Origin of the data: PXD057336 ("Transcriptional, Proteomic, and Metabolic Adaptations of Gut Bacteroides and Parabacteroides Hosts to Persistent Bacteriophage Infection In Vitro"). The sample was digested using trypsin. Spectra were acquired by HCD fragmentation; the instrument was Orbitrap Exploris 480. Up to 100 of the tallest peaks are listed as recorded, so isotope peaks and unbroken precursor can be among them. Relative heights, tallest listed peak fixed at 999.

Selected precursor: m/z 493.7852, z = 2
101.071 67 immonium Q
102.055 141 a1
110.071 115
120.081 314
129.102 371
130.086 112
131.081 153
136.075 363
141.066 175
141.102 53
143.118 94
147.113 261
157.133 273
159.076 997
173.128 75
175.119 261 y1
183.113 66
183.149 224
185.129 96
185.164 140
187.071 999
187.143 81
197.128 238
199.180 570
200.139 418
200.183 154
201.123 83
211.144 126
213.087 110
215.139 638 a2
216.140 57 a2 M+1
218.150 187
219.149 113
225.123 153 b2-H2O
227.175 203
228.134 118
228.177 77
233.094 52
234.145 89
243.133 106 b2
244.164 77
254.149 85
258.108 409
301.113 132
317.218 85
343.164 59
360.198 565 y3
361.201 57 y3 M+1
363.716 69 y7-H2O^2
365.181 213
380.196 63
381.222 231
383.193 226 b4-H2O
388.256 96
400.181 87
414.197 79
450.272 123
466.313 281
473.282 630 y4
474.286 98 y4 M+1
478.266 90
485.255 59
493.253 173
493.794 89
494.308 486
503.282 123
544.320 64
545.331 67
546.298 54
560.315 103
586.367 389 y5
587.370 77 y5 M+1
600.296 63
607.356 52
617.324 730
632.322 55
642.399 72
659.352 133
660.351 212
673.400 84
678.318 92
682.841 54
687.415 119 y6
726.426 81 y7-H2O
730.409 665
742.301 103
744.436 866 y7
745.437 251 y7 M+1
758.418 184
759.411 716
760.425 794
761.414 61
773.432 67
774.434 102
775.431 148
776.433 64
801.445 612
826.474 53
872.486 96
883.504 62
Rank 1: ELGTLLGQR
Assignment confidence: 99%
Formula: C42H75N13O14 | Precursor mass error: +0.2 ppm | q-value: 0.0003 | Measured neutral mass: 985.556 Da